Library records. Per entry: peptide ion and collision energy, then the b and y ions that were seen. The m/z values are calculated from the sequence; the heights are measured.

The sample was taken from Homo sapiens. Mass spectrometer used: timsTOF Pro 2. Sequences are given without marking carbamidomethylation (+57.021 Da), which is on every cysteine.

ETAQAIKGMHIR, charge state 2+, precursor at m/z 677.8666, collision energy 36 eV
m/z = 425.262; abundance = 70; id = y3
m/z = 430.193; abundance = 15; id = b4
m/z = 501.230; abundance = 27; id = b5
m/z = 556.302; abundance = 14; id = y4
m/z = 613.324; abundance = 61; id = y5
m/z = 614.314; abundance = 53; id = b6
m/z = 741.419; abundance = 58; id = y6
m/z = 742.409; abundance = 53; id = b7
m/z = 799.431; abundance = 34; id = b8
m/z = 854.503; abundance = 100; id = y7
m/z = 925.540; abundance = 39; id = y8
m/z = 1053.599; abundance = 65; id = y9
m/z = 1124.636; abundance = 43; id = y10
m/z = 1180.614; abundance = 46; id = b11

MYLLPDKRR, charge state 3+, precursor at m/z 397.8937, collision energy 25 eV
m/z = 230.161; abundance = 31; id = y3²⁺
m/z = 295.111; abundance = 28; id = b2
m/z = 331.220; abundance = 17; id = y2
m/z = 336.201; abundance = 100; id = y5²⁺
m/z = 392.743; abundance = 48; id = y6²⁺
m/z = 449.285; abundance = 47; id = y7²⁺
m/z = 459.315; abundance = 58; id = y3
m/z = 521.279; abundance = 27; id = b4
m/z = 530.817; abundance = 42; id = y8²⁺
m/z = 574.342; abundance = 25; id = y4
m/z = 671.395; abundance = 33; id = y5
m/z = 784.479; abundance = 7; id = y6

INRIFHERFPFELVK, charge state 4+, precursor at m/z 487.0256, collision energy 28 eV
m/z = 246.181; abundance = 62; id = y2
m/z = 359.265; abundance = 51; id = y3
m/z = 384.235; abundance = 38; id = b3
m/z = 497.319; abundance = 100; id = b4
m/z = 518.303; abundance = 71; id = y8²⁺
m/z = 533.799; abundance = 92; id = b8²⁺
m/z = 607.333; abundance = 35; id = b9²⁺
m/z = 635.376; abundance = 33; id = y5
m/z = 644.388; abundance = 35; id = b5
m/z = 781.447; abundance = 14; id = b6
m/z = 793.915; abundance = 74; id = b12²⁺
m/z = 850.457; abundance = 54; id = b13²⁺

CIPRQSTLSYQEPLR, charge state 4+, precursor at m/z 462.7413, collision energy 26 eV
m/z = 288.203; abundance = 68; id = y2
m/z = 522.269; abundance = 100; id = b9²⁺
m/z = 603.800; abundance = 64; id = b10²⁺
m/z = 642.357; abundance = 98; id = y5
m/z = 805.420; abundance = 24; id = y6